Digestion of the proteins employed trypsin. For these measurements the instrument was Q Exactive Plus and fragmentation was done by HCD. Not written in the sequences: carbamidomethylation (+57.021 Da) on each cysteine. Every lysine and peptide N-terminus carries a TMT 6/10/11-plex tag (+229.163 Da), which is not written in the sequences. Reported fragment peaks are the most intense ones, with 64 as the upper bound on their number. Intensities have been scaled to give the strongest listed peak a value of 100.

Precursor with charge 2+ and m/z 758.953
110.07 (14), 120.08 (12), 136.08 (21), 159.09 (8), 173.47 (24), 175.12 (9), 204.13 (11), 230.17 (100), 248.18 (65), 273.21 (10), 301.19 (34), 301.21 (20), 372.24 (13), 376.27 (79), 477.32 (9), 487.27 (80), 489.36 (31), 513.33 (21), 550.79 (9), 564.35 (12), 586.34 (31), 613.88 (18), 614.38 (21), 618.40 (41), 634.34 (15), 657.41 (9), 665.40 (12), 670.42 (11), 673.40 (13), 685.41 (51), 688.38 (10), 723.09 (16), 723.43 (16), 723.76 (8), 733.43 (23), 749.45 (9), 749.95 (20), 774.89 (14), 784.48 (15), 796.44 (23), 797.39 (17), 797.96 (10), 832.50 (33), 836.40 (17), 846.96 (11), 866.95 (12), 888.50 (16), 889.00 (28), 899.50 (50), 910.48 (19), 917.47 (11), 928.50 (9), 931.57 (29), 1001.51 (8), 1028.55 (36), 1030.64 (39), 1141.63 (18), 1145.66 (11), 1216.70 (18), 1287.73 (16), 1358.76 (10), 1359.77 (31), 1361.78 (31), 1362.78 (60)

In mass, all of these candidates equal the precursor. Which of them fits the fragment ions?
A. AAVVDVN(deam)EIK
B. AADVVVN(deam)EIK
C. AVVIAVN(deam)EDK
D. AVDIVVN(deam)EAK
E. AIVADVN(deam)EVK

Select B (AADVVVN(deam)EIK).

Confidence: almost certain
Explained peaks: 230.17 is intact tag; 273.21 is a1; 301.21 is b1; 372.24 is b2; 376.27 is y1; 487.27 is b3; 489.36 is y2; 586.34 is b4; 618.40 is y3; 657.41 is a5; 685.41 is b5; 733.43 is y4; 749.95 is precursor-H2O^2; 784.48 is b6; 832.50 is y5; 899.50 is b7; 931.57 is y6; 1028.55 is b8; 1030.64 is y7; 1141.63 is b9; 1145.66 is y8; 1216.70 is y9